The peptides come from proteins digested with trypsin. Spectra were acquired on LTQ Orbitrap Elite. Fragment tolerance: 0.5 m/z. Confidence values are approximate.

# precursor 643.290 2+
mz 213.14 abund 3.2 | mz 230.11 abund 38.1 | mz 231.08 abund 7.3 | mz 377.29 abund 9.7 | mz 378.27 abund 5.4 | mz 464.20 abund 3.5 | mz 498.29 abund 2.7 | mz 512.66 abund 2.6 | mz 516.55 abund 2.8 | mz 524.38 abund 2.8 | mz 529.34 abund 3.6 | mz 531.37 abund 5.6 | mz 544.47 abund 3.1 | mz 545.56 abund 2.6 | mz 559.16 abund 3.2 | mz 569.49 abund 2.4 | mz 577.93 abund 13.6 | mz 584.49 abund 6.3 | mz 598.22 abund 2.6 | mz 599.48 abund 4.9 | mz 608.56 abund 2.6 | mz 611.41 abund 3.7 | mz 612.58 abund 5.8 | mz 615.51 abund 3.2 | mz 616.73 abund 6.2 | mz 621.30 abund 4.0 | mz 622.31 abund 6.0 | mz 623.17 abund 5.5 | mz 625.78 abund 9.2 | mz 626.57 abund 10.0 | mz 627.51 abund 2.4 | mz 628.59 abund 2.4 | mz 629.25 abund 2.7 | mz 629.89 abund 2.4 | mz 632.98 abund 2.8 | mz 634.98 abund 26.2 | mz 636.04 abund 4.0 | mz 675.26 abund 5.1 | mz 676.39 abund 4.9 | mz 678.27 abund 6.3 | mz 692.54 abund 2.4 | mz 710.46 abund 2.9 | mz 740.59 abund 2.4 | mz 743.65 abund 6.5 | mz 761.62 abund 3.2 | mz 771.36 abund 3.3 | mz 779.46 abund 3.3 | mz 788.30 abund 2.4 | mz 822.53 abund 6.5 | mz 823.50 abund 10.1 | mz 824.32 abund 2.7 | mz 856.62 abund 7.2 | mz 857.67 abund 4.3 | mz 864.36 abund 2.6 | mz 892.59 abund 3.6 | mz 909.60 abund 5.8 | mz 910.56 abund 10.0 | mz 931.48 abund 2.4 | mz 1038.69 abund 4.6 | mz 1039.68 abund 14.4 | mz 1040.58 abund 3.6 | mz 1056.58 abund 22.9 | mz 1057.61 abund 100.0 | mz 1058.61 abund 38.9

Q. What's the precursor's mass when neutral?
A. From (m/z − 1.00728) × 2 we get 1284.565 Da.

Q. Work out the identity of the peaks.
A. 230.11 (y2 +PN), 377.29 (y3 +F), 464.20 (y4 +S), 611.41 (y5 +F), 675.26 (b6), 822.53 (b7 +F), 909.60 (b8 +S), 1056.58 (b9 +F), 213.14 (y2-NH3), 1038.69 (b9-H2O)

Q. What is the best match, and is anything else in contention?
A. LPDGYEFSFPN, 99%

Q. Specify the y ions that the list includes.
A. y2, y3, y4 and y5.

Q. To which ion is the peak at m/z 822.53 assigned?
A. m/z 822.53 is assigned as b7, that is, the first 7 residues (LPDGYEF), charge 1+.

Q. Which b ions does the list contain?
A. b6, b7, b8 and b9.